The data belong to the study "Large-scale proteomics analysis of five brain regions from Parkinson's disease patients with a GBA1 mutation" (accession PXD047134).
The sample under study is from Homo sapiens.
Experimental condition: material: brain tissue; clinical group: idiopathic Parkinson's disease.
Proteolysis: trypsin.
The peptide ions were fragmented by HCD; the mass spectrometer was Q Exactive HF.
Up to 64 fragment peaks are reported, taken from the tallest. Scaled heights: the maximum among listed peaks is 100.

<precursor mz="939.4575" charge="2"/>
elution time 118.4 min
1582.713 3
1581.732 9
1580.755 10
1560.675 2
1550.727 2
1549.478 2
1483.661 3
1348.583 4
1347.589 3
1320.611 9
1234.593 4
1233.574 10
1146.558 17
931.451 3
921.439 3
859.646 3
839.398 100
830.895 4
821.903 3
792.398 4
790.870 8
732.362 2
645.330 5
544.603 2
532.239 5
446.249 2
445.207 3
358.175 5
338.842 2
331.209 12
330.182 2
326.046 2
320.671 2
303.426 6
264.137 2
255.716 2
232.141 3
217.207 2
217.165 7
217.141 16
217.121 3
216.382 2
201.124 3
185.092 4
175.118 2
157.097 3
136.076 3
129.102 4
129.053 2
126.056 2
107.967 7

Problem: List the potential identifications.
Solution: LSPPYSSPQEFAQDVGR
Match confidence: 0.99

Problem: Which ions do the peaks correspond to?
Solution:
mz,ion
839.398,y15^2
1146.558,y10
331.209,y3
1233.574,b11
1580.755,y14
1320.611,y12
790.870,y14^2
358.175,int(PPY)
532.239,int(PPYSS)
645.330,b6
792.398,y7
185.092,int(SP)
129.102,int(VG-28)
830.895,y15-17^2
136.076,imm. Y
445.207,int(SPPY)
1483.661,y13
157.097,int(VG)
201.124,b2
232.141,y2
921.439,y8
732.362,b7
175.118,y1

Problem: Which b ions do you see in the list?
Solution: b2, b6, b7 and b11.

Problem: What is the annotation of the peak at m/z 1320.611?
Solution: m/z 1320.611 is assigned as y12, that is, the last 12 residues (SSPQEFAQDVGR), charge 1+.

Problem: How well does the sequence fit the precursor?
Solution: Calculated m/z: 939.4550; error: +2.6 ppm.

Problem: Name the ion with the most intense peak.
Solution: m/z: 839.398 | Ion: y15^2 | Description: the last 15 residues (PPYSSPQEFAQDVGR), charge 2+